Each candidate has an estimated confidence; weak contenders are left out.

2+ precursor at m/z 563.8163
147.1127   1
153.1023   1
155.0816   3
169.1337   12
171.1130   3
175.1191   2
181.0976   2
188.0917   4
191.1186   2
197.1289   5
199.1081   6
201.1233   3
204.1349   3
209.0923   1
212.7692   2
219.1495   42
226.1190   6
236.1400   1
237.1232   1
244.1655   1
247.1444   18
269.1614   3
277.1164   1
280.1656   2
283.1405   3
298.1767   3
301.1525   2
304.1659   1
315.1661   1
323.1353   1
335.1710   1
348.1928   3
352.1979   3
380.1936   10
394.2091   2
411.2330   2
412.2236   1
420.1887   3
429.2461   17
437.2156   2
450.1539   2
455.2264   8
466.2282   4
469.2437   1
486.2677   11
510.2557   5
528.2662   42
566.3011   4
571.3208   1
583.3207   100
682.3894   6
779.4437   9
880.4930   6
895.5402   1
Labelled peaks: y1 at 147.1127, PG internal at 155.0816, PV-CO internal at 169.1337, TP-CO internal at 171.1130, TP-H2O internal at 181.0976, PV internal at 197.1289, TP internal at 199.1081, VT internal at 201.1233, y2 at 204.1349, a2 at 219.1495, PQ internal at 226.1190, b2 at 247.1444, VTP-H2O internal at 280.1656, GPQ internal at 283.1405, VTP internal at 298.1767, y3-NH3 at 315.1661, b3 at 348.1928, PGPQ internal at 380.1936, y4-H2O at 411.2330, y4-NH3 at 412.2236, y4 at 429.2461, PGPQG internal at 437.2156, y5-NH3 at 469.2437, y5 at 486.2677, y6 at 583.3207, y7 at 682.3894, y8 at 779.4437, y9 at 880.4930
Likeliest peptide: FVTPVPGPQGK
Match confidence: 99%
Other possibilities: none in contention
Molecular formula: C53H83N13O14 | Monoisotopic mass: 1125.6182 Da | Precursor error: -0.2 ppm | Explained intensity: 74% | Backbone bonds with an ion: 8 of 10 | Protein match: Zinc finger protein 609 (ZNF609, O15014) | Position in protein: 74-84 | Protein's organism: Homo sapiens | Observed mass: 1125.618 Da | Stretches of unproven order: F1-V2, P8-Q9

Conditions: Sampled organism(s): Homo sapiens. Sample conditions: material: cells; extract: streptavidin pull-down of biotinylated proteins. The proteins underwent trypsin digestion. Note that the instrument was Q Exactive HF. These are deconvoluted peaks, so an ion of higher charge, the precursor included, can appear at its 1+ m/z.